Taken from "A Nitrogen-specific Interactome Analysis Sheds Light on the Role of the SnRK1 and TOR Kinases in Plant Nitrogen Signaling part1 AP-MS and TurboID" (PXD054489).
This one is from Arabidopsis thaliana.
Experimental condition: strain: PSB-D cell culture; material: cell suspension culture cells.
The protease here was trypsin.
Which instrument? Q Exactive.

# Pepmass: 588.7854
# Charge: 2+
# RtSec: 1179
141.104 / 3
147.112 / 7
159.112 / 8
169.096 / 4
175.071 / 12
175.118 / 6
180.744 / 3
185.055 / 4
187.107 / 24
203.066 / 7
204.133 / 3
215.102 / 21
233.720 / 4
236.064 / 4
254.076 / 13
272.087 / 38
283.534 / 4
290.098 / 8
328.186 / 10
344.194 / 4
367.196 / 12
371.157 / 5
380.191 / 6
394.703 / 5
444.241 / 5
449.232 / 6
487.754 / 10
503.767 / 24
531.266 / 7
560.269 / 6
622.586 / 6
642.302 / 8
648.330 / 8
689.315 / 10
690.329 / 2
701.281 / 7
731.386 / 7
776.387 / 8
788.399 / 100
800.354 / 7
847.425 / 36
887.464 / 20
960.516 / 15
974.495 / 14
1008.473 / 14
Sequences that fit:
1) DSSVGNLHGYK (very strong)
Monoisotopic mass: 1175.5571 Da | Intensity explained: 55% | Observed mass: 1175.556 Da | Residues whose order the peaks leave open: N6-H8, G9-Y10
Fragment matches: 147.112 y1; 367.196 y3; 731.386 y6; 788.399 y7; 394.703 y7^2; 887.464 y8; 444.241 y8^2; 974.495 y9; 487.754 y9^2; 531.266 y10^2; 203.066 b2; 290.098 b3; 185.055 b2-H2O; 272.087 b3-H2O; 371.157 b4-H2O; 175.071 a2; 159.112 int(SV-CO); 169.096 int(SV-H2O); 187.107 int(SV)